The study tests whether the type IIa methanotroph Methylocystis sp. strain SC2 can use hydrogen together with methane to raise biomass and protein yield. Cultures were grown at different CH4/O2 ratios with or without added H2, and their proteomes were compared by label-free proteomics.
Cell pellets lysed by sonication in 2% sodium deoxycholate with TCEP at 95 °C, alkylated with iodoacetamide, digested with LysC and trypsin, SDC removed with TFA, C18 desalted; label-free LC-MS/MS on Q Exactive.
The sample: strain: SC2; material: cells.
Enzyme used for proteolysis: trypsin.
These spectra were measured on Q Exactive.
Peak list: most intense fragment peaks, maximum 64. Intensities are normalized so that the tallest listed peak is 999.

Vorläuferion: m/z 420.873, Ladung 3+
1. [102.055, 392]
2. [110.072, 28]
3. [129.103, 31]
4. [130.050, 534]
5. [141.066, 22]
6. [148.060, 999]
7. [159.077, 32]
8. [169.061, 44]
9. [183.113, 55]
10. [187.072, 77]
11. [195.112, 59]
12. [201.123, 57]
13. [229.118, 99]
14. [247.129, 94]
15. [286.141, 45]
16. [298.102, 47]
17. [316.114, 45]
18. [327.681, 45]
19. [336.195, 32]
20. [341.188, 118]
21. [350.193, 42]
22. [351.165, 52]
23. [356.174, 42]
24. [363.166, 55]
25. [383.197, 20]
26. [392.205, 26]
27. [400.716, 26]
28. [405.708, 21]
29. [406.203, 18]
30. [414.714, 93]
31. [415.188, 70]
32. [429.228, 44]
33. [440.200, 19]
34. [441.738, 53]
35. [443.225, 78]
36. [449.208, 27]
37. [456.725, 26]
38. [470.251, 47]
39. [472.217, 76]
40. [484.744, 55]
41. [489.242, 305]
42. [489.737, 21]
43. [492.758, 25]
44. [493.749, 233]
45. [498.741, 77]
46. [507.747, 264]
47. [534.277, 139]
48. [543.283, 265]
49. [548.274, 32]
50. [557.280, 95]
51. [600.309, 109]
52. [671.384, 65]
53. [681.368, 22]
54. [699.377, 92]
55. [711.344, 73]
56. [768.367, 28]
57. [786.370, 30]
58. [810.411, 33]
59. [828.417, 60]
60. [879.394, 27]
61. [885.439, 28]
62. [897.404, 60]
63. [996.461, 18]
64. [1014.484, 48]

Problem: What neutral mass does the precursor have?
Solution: The expression (m/z − 1.00728) × 3 evaluates to 1259.597 Da.

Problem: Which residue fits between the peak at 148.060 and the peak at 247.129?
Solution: They sit 99.069 apart, and that matches valine (V) (residue mass 99.068).

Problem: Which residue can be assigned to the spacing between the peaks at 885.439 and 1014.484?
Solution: Subtraction gives 129.045, which matches the residue mass of glutamate (E) (129.043).

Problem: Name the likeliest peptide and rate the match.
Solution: REEGKVEGEVE (confidence 99%)

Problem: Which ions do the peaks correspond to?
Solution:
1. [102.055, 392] E immonium
2. [110.072, 28] ?
3. [129.103, 31] ?
4. [130.050, 534] y1-H2O+
5. [141.066, 22] ?
6. [148.060, 999] y1+
7. [159.077, 32] internal-EG-CO
8. [169.061, 44] internal-EG-H2O
9. [183.113, 55] ?
10. [187.072, 77] internal-EG
11. [195.112, 59] ?
12. [201.123, 57] ?
13. [229.118, 99] y2-H2O+
14. [247.129, 94] y2+
15. [286.141, 45] internal-VEG
16. [298.102, 47] internal-EEG-H2O
17. [316.114, 45] internal-EEG
18. [327.681, 45] ?
19. [336.195, 32] ?
20. [341.188, 118] b6-H2O++
21. [350.193, 42] b6++
22. [351.165, 52] ?
23. [356.174, 42] ?
24. [363.166, 55] ?
25. [383.197, 20] ?
26. [392.205, 26] ?
27. [400.716, 26] ?
28. [405.708, 21] b7-H2O++
29. [406.203, 18] b7-NH3++
30. [414.714, 93] b7++
31. [415.188, 70] ?
32. [429.228, 44] ?
33. [440.200, 19] ?
34. [441.738, 53] ?
35. [443.225, 78] b8++
36. [449.208, 27] ?
37. [456.725, 26] ?
38. [470.251, 47] ?
39. [472.217, 76] b4+
40. [484.744, 55] ?
41. [489.242, 305] ?
42. [489.737, 21] ?
43. [492.758, 25] ?
44. [493.749, 233] ?
45. [498.741, 77] b9-H2O++
46. [507.747, 264] b9++
47. [534.277, 139] ?
48. [543.283, 265] ?
49. [548.274, 32] b10-H2O++
50. [557.280, 95] b10++
51. [600.309, 109] b5+
52. [671.384, 65] a6+
53. [681.368, 22] b6-H2O+
54. [699.377, 92] b6+
55. [711.344, 73] ?
56. [768.367, 28] ?
57. [786.370, 30] ?
58. [810.411, 33] b7-H2O+
59. [828.417, 60] b7+
60. [879.394, 27] ?
61. [885.439, 28] b8+
62. [897.404, 60] ?
63. [996.461, 18] ?
64. [1014.484, 48] b9+

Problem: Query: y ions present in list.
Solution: y1 and y2.